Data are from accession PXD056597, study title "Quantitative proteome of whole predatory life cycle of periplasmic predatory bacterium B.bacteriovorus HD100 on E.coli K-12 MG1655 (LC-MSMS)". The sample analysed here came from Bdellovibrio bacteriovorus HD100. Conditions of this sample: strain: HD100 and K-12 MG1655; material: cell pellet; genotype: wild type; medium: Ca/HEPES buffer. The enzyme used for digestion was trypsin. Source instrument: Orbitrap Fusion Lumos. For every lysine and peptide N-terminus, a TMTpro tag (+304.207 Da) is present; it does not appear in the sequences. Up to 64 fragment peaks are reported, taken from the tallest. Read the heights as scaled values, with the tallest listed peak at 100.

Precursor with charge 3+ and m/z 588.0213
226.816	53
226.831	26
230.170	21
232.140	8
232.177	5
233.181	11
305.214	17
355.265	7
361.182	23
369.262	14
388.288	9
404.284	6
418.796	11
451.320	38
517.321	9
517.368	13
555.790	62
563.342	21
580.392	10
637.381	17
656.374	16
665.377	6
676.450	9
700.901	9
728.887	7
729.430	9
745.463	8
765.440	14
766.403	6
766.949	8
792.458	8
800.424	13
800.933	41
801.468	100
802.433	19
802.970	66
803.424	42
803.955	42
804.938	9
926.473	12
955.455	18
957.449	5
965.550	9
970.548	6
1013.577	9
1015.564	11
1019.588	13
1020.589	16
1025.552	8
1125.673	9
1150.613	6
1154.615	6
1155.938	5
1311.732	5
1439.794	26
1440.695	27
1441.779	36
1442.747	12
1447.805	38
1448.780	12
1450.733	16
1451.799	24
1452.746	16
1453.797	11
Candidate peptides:
#1 KVSSDADK	strong
Mods: only the fixed ones
Formula: C58[13C]21H135N13[15N]6O24
Monoisotopic mass: 1761.0454 Da
Precursor error: -1.9 ppm
Explained intensity: 14%
Bonds covered: 4 of 7
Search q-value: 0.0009
Source protein: Coenzyme A biosynthesis bifunctional protein CoaBC (dfp, Q6MHI1)
Residues: 304-311
Organism: Bdellovibrio bacteriovorus
Neutral mass: 1761.042 Da
Fragment assignments:
451.320 y1 +K
637.381 y3 +AD
926.473 y6 +SSD
1025.552 y7 +V
369.262 b1^2+ +K
418.796 b2^2+ +V
1125.673 b5 +SSD
563.342 b5^2+
1311.732 b7 +AD
656.374 b7^2+
305.214 tag ion